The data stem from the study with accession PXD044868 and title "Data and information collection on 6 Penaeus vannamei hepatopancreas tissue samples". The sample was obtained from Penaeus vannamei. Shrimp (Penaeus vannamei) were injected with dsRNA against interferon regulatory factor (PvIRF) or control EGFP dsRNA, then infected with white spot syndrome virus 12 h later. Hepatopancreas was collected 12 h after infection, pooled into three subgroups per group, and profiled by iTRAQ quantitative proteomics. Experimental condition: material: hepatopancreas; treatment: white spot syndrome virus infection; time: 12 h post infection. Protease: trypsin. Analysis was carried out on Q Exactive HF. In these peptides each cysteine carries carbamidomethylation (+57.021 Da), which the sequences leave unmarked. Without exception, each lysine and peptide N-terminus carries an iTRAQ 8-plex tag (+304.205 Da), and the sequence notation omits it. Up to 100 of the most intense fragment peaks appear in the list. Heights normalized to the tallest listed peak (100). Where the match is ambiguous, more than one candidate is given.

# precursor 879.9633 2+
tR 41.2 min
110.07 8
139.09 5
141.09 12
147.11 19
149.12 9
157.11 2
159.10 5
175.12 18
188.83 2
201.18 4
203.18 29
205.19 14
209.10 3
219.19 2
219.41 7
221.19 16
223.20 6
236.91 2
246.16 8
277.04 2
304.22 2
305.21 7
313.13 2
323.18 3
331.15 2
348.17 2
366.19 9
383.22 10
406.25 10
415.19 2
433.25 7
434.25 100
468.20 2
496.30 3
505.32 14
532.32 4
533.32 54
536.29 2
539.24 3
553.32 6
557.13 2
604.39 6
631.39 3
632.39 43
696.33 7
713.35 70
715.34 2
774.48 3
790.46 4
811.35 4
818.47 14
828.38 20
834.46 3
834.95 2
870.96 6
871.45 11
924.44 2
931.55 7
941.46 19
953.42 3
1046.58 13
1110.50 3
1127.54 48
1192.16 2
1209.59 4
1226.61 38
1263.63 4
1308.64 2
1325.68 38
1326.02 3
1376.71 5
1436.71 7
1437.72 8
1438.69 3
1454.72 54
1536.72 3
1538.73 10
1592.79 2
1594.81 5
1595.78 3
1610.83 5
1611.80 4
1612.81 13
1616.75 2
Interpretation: EVVWIDCGIHAR
Confidence: 0.99
Next best: n/a
Molecular formula: C71[13C]7H123N22[15N]O21S | Backbone bonds with an ion: 11 of 11 | Source protein: Carboxypeptidase A2-like (C7M84_015306, A0A423U9K3) | Location: 196-207 | Organism: Penaeus vannamei | Precursor neutral mass: 1757.912 Da | Order not fixed by the main ion series: none
Fragment matches:
110.07: imm(H)
157.11: y1-H2O
175.12: y1
209.10: internal HA
246.16: y2
331.15: internal CGI
366.19: y3-NH3
383.22: y3
406.25: a1
415.19: internal WID
434.25: b1
468.20: internal CGIH
496.30: y4
505.32: a2
533.32: b2
536.29: y5-NH3
553.32: y5
604.39: a3
632.39: b3
696.33: y6-NH3
713.35: y6
811.35: y7-NH3
818.47: b4
828.38: y7
870.96: parent-H2O²⁺
871.45: parent-NH3²⁺
924.44: y8-NH3
931.55: b5
941.46: y8
1046.58: b6
1110.50: y9-NH3
1127.54: y9
1209.59: y10-NH3
1226.61: y10
1263.63: b8
1308.64: y11-NH3
1325.68: y11
1376.71: b9